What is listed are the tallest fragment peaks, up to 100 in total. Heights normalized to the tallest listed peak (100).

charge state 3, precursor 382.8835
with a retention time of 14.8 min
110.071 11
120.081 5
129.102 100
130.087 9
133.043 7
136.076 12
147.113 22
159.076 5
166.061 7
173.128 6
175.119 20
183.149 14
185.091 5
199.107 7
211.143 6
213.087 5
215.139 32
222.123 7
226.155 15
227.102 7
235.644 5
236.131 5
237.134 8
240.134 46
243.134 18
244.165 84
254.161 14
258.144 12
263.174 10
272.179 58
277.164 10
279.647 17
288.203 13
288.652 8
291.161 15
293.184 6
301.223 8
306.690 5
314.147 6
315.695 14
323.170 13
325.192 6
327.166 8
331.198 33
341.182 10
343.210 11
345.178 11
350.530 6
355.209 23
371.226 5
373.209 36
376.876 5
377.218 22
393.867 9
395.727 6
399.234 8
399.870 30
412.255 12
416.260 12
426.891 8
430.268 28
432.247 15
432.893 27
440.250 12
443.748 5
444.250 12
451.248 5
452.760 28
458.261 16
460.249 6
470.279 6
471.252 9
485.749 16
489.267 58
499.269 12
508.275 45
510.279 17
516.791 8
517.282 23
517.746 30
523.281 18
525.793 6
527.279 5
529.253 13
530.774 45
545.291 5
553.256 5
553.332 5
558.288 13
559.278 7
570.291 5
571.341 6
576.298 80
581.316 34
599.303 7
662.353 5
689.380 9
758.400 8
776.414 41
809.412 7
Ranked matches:
  LEKSISGTSPK (confidence 99%)
Modifications: none; Formula: C49H87N13O18; Matched intensity: 52%; Backbone bonds with an ion: 10 of 10; Measured neutral mass: 1145.629 Da; Order not fixed by the main ion series: none
Peaks accounted for: [(129.102, "y1-H2O"), (130.087, "y1-NH3"), (147.113, "y1"), (215.139, "a2"), (226.155, "y2-H2O"), (236.131, "y5-H2O^2+"), (240.134, "int. ISG-H2O"), (243.134, "b2"), (244.165, "y2"), (258.144, "int. ISG"), (279.647, "y6-H2O^2+"), (288.652, "y6^2+"), (327.166, "int. EKS-H2O"), (331.198, "y3"), (345.178, "int. EKS"), (371.226, "b3"), (376.876, "prec-H2O^3+"), (430.268, "a4"), (432.247, "y4"), (440.250, "b4-H2O"), (443.748, "y9-H2O^2+"), (444.250, "y9-NH3^2+"), (452.760, "y9^2+"), (458.261, "b4"), (471.252, "y5-H2O"), (489.267, "y5"), (508.275, "y10-H2O^2+"), (517.282, "y10^2+"), (553.332, "b5-H2O"), (558.288, "y6-H2O"), (559.278, "y6-NH3"), (571.341, "b5"), (576.298, "y6"), (689.380, "y7"), (758.400, "y8-H2O"), (776.414, "y8")]

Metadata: Recorded for this sample: run type: standard. Fragmentation mode: HCD. Sample: chemically synthesised peptides.